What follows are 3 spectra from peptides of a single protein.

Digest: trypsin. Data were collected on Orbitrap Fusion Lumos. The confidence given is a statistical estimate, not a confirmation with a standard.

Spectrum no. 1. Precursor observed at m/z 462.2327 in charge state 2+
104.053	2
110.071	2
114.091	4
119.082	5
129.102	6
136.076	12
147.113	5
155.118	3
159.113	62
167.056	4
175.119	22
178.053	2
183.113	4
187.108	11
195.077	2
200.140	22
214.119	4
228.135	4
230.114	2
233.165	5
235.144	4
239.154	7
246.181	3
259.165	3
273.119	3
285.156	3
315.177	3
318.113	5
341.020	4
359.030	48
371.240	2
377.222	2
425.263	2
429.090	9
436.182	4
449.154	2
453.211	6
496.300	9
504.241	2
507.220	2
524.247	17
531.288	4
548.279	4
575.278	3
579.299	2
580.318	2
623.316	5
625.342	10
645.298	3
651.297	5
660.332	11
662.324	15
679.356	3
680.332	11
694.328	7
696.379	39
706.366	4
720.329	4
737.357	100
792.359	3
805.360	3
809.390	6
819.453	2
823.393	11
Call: SVGGVAYDR
Confidence: confident, 99%
Peak identities:
136.076 → imm Y
159.113 → a2
175.119 → y1
187.108 → b2
214.119 → internal-VGG
273.119 → y2-NH3
285.156 → internal-GGVA
436.182 → y3-NH3
453.211 → y3
507.220 → y4-NH3
524.247 → y4
623.316 → y5
662.324 → y6-H2O
680.332 → y6
720.329 → y7-NH3
737.357 → y7
Probable co-eluting peptide: NIAEAHLR, charge 2, m/z 462.26; its peaks: b2 228.135, y3 425.263, y4 496.300, y5 625.342, y6 696.379

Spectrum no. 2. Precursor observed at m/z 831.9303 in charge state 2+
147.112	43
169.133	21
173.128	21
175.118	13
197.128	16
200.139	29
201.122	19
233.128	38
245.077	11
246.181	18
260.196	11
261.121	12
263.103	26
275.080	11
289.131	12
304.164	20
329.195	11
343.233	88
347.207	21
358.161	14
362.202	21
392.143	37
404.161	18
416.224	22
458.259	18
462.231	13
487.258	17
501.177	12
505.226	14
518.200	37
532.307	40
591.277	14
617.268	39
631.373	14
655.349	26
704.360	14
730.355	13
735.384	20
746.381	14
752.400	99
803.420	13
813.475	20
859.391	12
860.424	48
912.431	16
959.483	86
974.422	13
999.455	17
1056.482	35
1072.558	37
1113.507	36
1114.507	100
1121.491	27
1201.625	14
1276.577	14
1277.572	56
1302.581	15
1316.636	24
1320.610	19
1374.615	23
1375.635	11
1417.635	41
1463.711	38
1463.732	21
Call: AKFDEIVNC(cam)KDPVK
Confidence: confident, 99%
Peak identities:
147.112 → y1
200.139 → b2
246.181 → y2
329.195 → b3-H2O
343.233 → y3
347.207 → b3
358.161 → internal-DEI
392.143 → internal-FDE
404.161 → internal-C(cam)KD
458.259 → y4
462.231 → b4
505.226 → internal-FDEI
518.200 → internal-NC(cam)KD
591.277 → b5
704.360 → b6
746.381 → y6
803.420 → b7
860.424 → y7
959.483 → y8
1201.625 → y10
1316.636 → y11
1320.610 → b11
1463.711 → y12

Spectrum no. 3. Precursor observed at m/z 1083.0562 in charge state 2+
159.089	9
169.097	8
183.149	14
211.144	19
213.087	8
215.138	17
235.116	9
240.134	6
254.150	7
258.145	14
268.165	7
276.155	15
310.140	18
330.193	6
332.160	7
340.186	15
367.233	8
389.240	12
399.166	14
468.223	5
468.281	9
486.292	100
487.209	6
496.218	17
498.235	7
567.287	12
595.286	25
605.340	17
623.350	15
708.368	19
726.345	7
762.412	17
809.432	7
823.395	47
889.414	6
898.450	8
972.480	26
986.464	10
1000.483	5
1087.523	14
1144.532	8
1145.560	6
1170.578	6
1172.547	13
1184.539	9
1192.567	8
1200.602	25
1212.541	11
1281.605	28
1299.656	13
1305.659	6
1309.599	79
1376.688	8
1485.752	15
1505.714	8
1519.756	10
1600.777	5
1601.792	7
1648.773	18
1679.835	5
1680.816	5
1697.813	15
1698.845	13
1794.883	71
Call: EIKPPDWVLDYWHPLEK
Confidence: confident, 99%
Peak identities:
159.089 → imm W
183.149 → internal-PL-CO
211.144 → internal-PL
213.087 → internal-PD
215.138 → a2
258.145 → y2-H2O
276.155 → y2
310.140 → internal-PPD
340.186 → internal-PLE
389.240 → y3
399.166 → internal-PDW
468.281 → b4
486.292 → y4
487.209 → internal-YWH
496.218 → internal-PPDW
498.235 → internal-PDWV
595.286 → internal-PPDWV
605.340 → y5-H2O
623.350 → y5
708.368 → internal-PPDWVL
726.345 → internal-PDWVLD
809.432 → y6
1087.523 → y8
1200.602 → y9
1485.752 → y11
1600.777 → y12
1601.792 → y12 13C
1679.835 → b13
1680.816 → y13-NH3
1794.883 → y14

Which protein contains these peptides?
NADH dehydrogenase [ubiquinone] 1 beta subcomplex subunit 9 (g.20519, A0A1B6FYR4, Cuerna arida).

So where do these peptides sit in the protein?
AKFDEIVNCKDPVK (46-59), SVGGVAYDR (85-93), EIKPPDWVLDYWHPLEK (94-110).

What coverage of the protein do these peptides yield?
28% of the sequence (40 out of 145 residues).